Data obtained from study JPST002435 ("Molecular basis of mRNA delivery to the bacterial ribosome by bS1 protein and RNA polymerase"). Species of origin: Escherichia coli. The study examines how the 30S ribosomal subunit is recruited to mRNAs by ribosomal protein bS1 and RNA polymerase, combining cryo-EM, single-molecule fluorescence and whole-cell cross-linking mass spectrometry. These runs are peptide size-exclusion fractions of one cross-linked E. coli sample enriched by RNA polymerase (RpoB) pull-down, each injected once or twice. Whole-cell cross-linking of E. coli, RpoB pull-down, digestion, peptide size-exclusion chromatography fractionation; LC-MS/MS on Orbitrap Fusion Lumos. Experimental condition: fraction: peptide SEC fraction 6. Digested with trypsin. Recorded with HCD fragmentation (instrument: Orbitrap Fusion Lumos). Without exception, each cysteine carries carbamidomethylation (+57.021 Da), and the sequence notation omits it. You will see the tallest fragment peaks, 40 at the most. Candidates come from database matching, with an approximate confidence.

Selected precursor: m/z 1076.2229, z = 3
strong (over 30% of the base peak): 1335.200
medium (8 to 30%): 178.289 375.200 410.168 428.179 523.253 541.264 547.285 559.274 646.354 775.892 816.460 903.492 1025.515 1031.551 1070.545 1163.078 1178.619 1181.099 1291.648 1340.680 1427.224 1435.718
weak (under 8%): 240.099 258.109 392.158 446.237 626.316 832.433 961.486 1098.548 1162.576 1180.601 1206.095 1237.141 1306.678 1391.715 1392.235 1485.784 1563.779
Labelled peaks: 375.200 [y3+], 446.237 [y4+], 547.285 [y5+], 646.354 [y6+], 816.460 [y8+], 903.492 [y9+], 1031.551 [y10+], 1178.619 [y11+], 1306.678 [y12+], 1435.718 [y13+], 1563.779 [y14+], 626.316 [b11++], 775.892 [b14++], 832.433 [b15++], 1098.548 [b19++], 1162.576 [b20++], 1206.095 [b21++], 1340.680 [b24++], 1070.545 [parent-NH3+++], 240.099 [int QE-H2O], 258.109 [int QE], 1163.078 [b20++ M+1]
Candidate peptides: {"KHEIISEAEAE[+14.0157]VAEIQEQFQSGLVTAGE[+14.0157]R": "10%", "KHEIISE[+14.0157]AEAEVAEIQEQFQSGLVTAGE[+14.0157]R": "10%", "KHE[+14.0157]IISEAEAEVAEIQEQFQSGLVTAGE[+14.0157]R": "10%", "KHEIISEAE[+14.0157]AEVAEIQEQFQSGLVTAGE[+14.0157]R": "10%"}